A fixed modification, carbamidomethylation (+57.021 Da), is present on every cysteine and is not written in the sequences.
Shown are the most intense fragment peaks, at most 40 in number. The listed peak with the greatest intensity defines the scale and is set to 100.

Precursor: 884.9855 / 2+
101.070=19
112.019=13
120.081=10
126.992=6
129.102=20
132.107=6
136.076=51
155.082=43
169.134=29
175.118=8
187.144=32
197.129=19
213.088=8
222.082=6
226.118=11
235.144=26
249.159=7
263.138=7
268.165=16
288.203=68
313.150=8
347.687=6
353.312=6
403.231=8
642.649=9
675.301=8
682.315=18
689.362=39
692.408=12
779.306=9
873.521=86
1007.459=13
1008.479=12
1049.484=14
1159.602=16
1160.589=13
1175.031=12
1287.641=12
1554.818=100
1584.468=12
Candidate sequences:
1. TIPGLQGNDPFLLDLR, very likely, 90%
Modified residues: none; Molecular formula: C80H129N21O24; Monoisotopic mass: 1767.9519 Da; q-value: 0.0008; Source protein: Flagellar Assembly Protein A N-terminal region domain-containing protein (TPE_0147, S5ZXB0); Precursor neutral mass: 1767.956 Da; Stretches of unproven order: T1-I2, P3-Q6, G7-D9, P10-L13
Marked peaks: 101.070 -> imm(Q), 120.081 -> imm(F), 155.082 -> internal-PG, 175.118 -> y1+, 187.144 -> a2+, 197.129 -> b2-H2O+, 213.088 -> internal-DP, 268.165 -> internal-IPG, 288.203 -> y2+, 403.231 -> y3+, 873.521 -> y7+, 1159.602 -> y10+, 1554.818 -> y14+

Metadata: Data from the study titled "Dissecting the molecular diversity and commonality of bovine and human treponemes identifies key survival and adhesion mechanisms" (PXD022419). Sample conditions: organism: Treponema pedis; material: cell pellet. Peptides were generated by digestion with trypsin. Data were collected on Q Exactive.